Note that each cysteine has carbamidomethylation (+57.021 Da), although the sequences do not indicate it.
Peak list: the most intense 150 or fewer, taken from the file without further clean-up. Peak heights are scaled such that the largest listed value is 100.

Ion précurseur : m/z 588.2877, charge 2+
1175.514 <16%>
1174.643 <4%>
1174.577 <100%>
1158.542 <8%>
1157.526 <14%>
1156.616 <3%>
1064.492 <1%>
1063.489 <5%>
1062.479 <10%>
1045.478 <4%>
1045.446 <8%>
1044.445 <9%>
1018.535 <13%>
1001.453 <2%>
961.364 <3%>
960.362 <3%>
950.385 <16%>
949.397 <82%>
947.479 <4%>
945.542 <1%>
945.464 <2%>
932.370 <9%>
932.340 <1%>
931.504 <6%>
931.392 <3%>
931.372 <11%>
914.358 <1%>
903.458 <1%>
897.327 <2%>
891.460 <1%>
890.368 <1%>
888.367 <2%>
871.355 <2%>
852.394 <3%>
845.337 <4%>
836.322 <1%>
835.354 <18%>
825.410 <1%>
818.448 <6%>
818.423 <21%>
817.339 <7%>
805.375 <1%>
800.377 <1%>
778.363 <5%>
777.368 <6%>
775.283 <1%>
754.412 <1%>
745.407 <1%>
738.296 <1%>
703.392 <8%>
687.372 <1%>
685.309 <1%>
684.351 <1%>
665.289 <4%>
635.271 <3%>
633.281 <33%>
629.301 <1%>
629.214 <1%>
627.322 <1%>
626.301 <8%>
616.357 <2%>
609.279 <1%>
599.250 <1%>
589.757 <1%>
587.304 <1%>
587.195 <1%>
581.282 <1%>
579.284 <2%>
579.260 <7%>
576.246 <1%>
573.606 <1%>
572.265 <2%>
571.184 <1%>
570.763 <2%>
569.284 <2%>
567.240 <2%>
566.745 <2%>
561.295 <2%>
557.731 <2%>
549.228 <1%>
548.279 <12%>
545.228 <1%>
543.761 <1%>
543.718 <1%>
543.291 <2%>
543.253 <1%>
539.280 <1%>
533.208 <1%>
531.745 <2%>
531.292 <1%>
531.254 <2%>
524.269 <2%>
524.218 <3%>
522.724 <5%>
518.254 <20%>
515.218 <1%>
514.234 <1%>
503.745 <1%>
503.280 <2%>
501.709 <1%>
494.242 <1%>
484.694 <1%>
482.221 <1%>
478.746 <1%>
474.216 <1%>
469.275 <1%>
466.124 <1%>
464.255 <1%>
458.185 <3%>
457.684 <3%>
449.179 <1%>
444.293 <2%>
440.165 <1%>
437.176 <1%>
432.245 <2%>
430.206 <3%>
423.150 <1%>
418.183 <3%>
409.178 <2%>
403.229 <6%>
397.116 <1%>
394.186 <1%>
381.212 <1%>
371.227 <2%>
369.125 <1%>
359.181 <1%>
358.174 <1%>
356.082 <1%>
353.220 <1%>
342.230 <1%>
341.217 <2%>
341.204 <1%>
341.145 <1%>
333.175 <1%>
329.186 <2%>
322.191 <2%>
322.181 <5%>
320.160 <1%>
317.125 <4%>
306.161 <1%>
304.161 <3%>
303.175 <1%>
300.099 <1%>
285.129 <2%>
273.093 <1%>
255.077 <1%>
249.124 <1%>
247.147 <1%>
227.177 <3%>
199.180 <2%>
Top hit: LINW(+15.99)DDVER
Confidence: very likely, 90%
Other candidates: none
Modified residues: oxidation on W4
Molecular formula: C51H78N14O18
Calculated mass: 1174.5619 Da
Cleavages seen: 8 of 8
Taxon: Akkermansia muciniphila
Measured neutral mass: 1174.561 Da
Order not shown by the fragments: none
Peak labels: 199.18 (a2), 227.18 (b2), 304.16 (y2), 341.22 (b3), 403.23 (y3), 409.18 (y6-H2O++), 418.18 (y6++), 430.21 (internal-INW(+15.99)), 518.25 (y4), 531.75 (y8++), 543.29 (b4), 579.28 (prec-H2O++), 633.28 (y5), 817.34 (y6-H2O), 835.35 (y6), 931.39 (y7-H2O), 949.40 (y7), 1001.45 (b8), 1062.48 (y8), 1063.49 (y8 isotope), 1064.49 (y8 2nd isotope)

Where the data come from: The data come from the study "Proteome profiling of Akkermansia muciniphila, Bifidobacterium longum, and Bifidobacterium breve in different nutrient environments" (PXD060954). Material from Akkermansia muciniphila ATCC BAA-835 was analysed. Sample conditions: strain: ATCC BAA-835; treatment: monoculture; medium: BHI base medium; material: cell pellet; time: 24 h. Enzyme used for proteolysis: trypsin. For these measurements the instrument was timsTOF Pro.